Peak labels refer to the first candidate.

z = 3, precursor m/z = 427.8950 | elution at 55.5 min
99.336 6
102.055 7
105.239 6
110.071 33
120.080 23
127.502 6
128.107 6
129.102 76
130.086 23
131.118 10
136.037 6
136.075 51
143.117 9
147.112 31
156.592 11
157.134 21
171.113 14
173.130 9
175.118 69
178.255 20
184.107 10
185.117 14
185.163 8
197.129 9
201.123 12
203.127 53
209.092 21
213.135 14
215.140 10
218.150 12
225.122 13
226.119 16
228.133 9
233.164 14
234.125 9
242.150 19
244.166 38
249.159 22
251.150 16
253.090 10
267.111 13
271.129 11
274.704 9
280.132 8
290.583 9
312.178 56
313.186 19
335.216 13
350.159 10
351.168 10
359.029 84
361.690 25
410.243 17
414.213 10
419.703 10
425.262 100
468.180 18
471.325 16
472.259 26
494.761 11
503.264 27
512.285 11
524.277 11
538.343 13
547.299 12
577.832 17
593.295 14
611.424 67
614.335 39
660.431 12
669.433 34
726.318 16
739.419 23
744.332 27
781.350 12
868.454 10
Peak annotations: y1 (175.118) | y2 (312.178) | y2++ (156.592) | y3 (425.262) | y3++ (213.135) | y4 (538.343) | y6 (739.419) | y7 (868.454) | y8++ (503.264) | b3 (414.213) | b6 (744.332) | b6-H2O (726.318) | a2 (249.159) | int. HENS (468.180) | imm. E (102.055) | imm. H (110.071) | imm. Y (136.075)
Likeliest peptide: YLHENSIIHR (0.99)
Calculated monoisotopic mass: 1280.6626 Da
Precursor error: +0.5 ppm
Cleavages seen: 7 of 9
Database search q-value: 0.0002

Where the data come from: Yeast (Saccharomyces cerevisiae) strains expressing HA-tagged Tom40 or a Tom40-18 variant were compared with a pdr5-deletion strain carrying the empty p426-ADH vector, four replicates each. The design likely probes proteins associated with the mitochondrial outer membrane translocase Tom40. Sample details: organism: Saccharomyces cerevisiae. Enzymatic digestion was performed using trypsin. Fragmentation type: HCD.